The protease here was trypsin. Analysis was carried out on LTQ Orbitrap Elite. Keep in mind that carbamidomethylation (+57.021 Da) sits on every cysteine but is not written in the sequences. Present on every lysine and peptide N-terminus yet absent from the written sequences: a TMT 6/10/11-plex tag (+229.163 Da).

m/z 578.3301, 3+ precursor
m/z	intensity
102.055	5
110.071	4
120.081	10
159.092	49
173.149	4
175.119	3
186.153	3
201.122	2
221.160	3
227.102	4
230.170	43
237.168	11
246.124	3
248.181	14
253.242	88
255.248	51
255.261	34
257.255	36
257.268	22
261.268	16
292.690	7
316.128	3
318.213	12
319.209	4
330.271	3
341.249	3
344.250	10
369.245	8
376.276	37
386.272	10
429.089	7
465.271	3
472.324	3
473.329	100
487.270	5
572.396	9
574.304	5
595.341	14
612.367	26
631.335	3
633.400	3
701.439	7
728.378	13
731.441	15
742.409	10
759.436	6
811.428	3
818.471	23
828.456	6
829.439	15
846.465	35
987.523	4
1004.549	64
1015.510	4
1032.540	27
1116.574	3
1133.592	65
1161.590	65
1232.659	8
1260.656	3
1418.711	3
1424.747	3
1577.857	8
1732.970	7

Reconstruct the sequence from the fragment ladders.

Precursor m/z = 578.3301, charge = 3+, neutral mass = 1731.968 Da.

y series, C-terminal end first, starting from the mass of water plus a proton (19.018):
y1 376.276: +357.258 = K(+229.16)
y2 473.329: +97.053 = P
y3 572.396: +99.067 = V
y4 701.439: +129.043 = E
From the end of the y ladder to the whole peptide (MH+): 1031.54 = a gap, not read here

b ions: N-terminus first, starting mass one proton (1.007):
b1 386.272: +385.265 = R with the terminal +229.16
b3 612.367: +226.095 = possibly E + P
b4 759.436: +147.069 = F
b5 846.465: +87.029 = S
b6 1032.540: +186.075 = W
b7 1161.590: +129.050 = E
b8 1260.656: +99.066 = V
Subtract the last b ion from the whole peptide (MH+, less water): 454.31 = possibly K(+229.16) + P

Combined: R[226.095]FSWEVPK. These steps give only the mass of each gap.

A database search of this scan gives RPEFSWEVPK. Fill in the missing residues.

226.095 = PE (calculated 226.095)
The whole peptide comes to 1731.971 Da, against 1731.968 measured.

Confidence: 0.99
Peak annotations:
imm. E: 102.055
imm. F: 120.081
imm. W: 159.092
internal PE: 227.102
whole tag: 230.170
y2++: 237.168
internal WE: 316.128
y1: 376.276
b1: 386.272
y2: 473.329
y3: 572.396
b3-NH3: 595.341
b3: 612.367
y4: 701.439
a4: 731.441
b4-NH3: 742.409
b4: 759.436
a5: 818.471
b5-H2O: 828.456
b5-NH3: 829.439
b5: 846.465
a6: 1004.549
b6-NH3: 1015.510
b6: 1032.540
a7: 1133.592
b7: 1161.590
y8-H2O: 1232.659
b8: 1260.656
parent: 1732.970